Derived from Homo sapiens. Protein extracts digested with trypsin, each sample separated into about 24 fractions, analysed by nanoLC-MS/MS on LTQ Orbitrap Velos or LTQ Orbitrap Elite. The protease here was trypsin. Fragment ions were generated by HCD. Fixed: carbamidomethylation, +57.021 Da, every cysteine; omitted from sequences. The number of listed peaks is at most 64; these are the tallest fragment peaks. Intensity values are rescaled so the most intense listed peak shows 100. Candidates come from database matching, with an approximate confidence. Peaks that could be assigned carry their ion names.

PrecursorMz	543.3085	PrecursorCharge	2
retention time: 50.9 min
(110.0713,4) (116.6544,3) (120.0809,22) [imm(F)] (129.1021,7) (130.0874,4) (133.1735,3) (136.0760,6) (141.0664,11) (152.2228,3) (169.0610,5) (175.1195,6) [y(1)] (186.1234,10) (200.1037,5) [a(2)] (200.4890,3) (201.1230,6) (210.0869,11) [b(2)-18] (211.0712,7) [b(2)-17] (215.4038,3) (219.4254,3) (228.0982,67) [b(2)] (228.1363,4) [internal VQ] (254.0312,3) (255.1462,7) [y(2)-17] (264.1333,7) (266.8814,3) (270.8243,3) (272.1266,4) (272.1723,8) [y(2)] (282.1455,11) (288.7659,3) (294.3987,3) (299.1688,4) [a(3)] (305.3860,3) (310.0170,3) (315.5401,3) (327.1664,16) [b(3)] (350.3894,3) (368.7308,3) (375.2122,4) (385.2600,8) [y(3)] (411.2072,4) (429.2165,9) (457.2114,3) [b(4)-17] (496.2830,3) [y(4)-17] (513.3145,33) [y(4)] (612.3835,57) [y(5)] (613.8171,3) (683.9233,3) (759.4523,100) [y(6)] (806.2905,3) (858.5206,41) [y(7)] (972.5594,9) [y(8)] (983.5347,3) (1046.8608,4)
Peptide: (+42.01)-ANVFVQLPR, probability 99%
Modified residues: acetylation on the N-terminus
Formula: C50H80N14O13
Matched intensity: 73%
Protein's organism: Homo sapiens
Observed mass: 1084.602 Da
Residues the ladder does not order: none